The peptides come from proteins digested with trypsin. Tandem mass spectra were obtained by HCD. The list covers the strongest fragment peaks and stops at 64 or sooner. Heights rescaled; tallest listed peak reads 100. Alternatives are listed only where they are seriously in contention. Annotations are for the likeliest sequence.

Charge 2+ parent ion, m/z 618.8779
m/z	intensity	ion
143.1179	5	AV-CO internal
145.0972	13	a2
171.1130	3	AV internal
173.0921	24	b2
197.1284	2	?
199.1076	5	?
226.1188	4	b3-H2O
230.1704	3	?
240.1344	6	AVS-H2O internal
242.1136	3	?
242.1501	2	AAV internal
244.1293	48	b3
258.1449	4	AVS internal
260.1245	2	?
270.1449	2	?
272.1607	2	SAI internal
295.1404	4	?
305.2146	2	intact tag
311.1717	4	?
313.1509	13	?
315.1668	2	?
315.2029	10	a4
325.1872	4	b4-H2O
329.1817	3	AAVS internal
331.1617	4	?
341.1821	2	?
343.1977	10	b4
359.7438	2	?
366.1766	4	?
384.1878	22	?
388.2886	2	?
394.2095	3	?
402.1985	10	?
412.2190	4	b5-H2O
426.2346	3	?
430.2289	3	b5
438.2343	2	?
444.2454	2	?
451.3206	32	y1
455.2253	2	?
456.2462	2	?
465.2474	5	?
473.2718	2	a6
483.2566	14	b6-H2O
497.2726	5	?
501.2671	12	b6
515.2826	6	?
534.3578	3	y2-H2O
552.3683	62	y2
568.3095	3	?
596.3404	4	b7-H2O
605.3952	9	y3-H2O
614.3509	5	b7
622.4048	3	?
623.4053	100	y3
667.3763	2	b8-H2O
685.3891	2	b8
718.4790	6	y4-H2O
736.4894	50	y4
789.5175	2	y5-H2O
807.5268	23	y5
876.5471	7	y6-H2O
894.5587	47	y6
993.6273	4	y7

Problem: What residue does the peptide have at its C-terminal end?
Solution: Lysine [K].

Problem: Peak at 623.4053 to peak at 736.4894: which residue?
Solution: A difference of 113.0841 is observed; it matches leucine or isoleucine (L/I), residue mass 113.0841.

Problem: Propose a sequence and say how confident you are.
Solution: TAAVSAIATK[TMTpro] 99%

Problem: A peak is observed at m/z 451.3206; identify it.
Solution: For m/z 451.3206, the assignment is y1: the last residue (K), charge 1+.

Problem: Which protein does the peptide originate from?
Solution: Ketimine reductase mu-crystallin (Crym, O54983), residues 119 to 128.

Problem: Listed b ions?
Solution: b2, b3, b4, b5, b6, b7 and b8.